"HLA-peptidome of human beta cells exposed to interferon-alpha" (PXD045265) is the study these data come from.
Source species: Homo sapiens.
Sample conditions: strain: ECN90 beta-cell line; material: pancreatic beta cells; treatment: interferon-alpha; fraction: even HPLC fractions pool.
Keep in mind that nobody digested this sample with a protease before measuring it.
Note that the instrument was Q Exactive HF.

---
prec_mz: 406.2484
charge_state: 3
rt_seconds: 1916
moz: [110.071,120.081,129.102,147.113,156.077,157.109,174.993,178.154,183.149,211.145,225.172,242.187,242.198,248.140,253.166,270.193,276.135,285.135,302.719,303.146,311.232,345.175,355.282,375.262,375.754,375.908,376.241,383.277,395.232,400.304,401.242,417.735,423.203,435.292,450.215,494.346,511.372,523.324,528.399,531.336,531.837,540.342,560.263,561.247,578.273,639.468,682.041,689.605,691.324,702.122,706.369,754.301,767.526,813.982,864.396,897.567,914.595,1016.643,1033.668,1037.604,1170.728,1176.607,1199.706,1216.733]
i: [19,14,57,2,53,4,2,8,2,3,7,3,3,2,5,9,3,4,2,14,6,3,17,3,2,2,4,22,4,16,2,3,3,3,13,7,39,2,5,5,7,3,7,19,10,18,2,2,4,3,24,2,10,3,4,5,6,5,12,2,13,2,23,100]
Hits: {"RLLKKQFFH": "near certain"}
Mods: none | Chemical formula: C59H93N17O11 | Monoisotopic mass: 1215.7240 Da | Share of listed intensity explained: 68% | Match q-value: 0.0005 | From protein: Translocation protein SEC62 (SEC62, Q99442) | Position in protein: 84-92 | Organism: Homo sapiens | Neutral mass: 1215.723 Da | Residues the ladder does not order: R1-L2
Interpreted peaks:
y1: 156.077
y2: 303.146
y3: 450.215
y4: 578.273
y5: 706.369
y6++: 417.735
b2: 270.193
b3: 383.277
b4: 511.372
b5: 639.468
b6: 767.526
b7: 914.595
b8++: 531.336
y2-H2O: 285.135
y4-H2O: 560.263
y4-NH3: 561.247
y5-NH3++: 345.175
b2-NH3: 253.166
b4-NH3: 494.346
b5-H2O++: 311.232
b6-H2O++: 375.262
b6-NH3++: 375.754
b7-NH3: 897.567
a2: 242.198
a3: 355.282
p: 1216.733
internal LK: 242.187
internal QF-CO: 248.140
internal QF: 276.135
internal QFF: 423.203
imm. H: 110.071
imm. F: 120.081